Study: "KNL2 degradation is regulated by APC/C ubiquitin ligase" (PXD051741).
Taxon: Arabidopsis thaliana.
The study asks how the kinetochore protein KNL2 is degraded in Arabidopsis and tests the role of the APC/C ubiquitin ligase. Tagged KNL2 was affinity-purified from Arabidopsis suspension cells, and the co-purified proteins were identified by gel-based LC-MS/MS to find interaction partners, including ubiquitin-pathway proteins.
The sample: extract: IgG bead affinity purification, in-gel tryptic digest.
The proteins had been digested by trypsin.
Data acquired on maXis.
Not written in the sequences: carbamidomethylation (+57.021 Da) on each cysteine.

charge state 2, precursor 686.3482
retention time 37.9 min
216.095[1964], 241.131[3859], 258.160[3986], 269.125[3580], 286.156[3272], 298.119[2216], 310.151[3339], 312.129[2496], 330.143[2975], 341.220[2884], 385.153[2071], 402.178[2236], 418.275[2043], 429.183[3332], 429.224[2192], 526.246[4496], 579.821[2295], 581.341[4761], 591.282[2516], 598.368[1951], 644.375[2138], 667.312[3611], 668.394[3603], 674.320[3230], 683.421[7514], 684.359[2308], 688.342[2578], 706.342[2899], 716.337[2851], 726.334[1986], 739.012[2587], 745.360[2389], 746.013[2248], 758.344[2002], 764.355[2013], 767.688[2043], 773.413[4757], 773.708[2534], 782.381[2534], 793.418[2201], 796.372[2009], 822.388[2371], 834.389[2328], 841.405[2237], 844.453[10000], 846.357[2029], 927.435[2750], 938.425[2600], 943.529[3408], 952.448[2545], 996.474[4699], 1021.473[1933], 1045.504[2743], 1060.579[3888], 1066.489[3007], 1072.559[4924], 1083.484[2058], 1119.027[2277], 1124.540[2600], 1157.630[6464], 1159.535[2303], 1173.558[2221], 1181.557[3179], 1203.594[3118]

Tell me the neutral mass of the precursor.
Subtract 1.00728 from the m/z and multiply the result by 2: 1370.682 Da.

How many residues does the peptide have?
Peptide length = 13 residues.

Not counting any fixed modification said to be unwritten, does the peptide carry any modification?
No modifications to list.

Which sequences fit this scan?
APMEVAEITSAPR
Reliability: almost certain

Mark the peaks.
ion	m/z
b4	429.183
y6	644.375
y7	773.413
b8	841.405
y8	844.453
y9	943.529
y10	1072.559
y11	1203.594

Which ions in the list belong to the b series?
b4 and b8.

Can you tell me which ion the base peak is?
m/z 844.453 is due to y8, that is, the last 8 residues (AEITSAPR), charge 1+.

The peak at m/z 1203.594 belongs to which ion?
m/z 1203.594 corresponds to y11, i.e. the last 11 residues (MEVAEITSAPR), charge 1+.